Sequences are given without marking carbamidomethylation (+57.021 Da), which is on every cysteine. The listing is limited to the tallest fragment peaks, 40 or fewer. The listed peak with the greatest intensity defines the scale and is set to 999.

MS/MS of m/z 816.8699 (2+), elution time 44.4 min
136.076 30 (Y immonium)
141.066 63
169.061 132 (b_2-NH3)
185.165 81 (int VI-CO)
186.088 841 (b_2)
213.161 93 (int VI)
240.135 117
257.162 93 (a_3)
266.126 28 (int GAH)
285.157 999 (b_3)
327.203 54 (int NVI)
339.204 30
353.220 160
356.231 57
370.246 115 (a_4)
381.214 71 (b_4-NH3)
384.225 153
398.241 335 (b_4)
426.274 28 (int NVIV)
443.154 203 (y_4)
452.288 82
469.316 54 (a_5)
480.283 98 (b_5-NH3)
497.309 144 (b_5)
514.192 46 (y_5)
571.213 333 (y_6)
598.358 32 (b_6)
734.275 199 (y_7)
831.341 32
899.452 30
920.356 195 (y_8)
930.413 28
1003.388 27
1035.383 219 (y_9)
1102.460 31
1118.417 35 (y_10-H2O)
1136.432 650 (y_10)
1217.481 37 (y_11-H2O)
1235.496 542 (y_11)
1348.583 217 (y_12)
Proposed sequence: ANVIVTDWYGAHGDD - very high, 99%
Molecular formula: C72H101N19O25; Calculated monoisotopic mass: 1631.7216 Da; Error: +2.2 ppm; Share of listed intensity explained: 88%; From protein: Calcium-activated chloride channel regulator 2 (CLCA2, Q9UQC9); Taxon: Homo sapiens; Neutral mass: 1631.725 Da; Residues the ladder does not order: A1-N2, H12-D15

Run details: Sampled organism(s): Homo sapiens. The fragmentation method was HCD.